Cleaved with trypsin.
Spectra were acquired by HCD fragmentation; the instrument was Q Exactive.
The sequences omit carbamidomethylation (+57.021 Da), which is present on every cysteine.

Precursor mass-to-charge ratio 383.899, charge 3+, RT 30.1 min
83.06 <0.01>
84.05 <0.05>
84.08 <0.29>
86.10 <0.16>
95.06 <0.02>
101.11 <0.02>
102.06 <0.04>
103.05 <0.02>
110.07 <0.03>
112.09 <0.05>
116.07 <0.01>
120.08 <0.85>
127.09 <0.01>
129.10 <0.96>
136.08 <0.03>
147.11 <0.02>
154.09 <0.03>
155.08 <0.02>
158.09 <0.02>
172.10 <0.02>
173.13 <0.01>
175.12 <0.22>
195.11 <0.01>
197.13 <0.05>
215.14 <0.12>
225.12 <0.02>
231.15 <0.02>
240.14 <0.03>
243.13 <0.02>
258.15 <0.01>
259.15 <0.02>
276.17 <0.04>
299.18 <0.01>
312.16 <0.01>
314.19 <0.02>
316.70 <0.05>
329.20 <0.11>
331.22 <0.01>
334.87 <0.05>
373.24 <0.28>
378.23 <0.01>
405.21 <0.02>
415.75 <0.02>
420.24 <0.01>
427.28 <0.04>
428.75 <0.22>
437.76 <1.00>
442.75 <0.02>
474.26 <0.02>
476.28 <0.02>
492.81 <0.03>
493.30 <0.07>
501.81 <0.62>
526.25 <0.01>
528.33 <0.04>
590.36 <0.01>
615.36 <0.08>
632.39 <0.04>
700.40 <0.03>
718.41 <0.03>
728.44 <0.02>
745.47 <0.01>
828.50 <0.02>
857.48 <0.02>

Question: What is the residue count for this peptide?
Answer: 9 residues long.

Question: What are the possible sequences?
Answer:
1) FKELSTLRR, probability 99%

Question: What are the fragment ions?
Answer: 84.05 -> Imm-E-H2O, 84.08 -> Imm-K-NH3, 86.10 -> Imm-L/I, 101.11 -> Imm-K, 102.06 -> Imm-E, 112.09 -> Imm-R-NH3, 120.08 -> Imm-F, 158.09 -> y1-NH3, 175.12 -> y1, 197.13 -> int(TL-H2O), 215.14 -> int(TL), 225.12 -> int(EL-H2O), 240.14 -> int(KE-H2O), 243.13 -> int(EL), 258.15 -> int(KE), 259.15 -> b2-NH3, 276.17 -> b2, 314.19 -> y2-NH3, 316.70 -> y5^2+, 331.22 -> y2, 334.87 -> y8^3+, 373.24 -> y6^2+, 378.23 -> precursor-NH3^3+, 405.21 -> b3, 427.28 -> y3-NH3, 428.75 -> y7-H2O^2+, 437.76 -> y7^2+, 492.81 -> y8-H2O^2+, 493.30 -> y8-NH3^2+, 501.81 -> y8^2+, 528.33 -> y4-NH3, 615.36 -> y5-NH3, 632.39 -> y5, 728.44 -> y6-NH3, 745.47 -> y6, 857.48 -> y7-NH3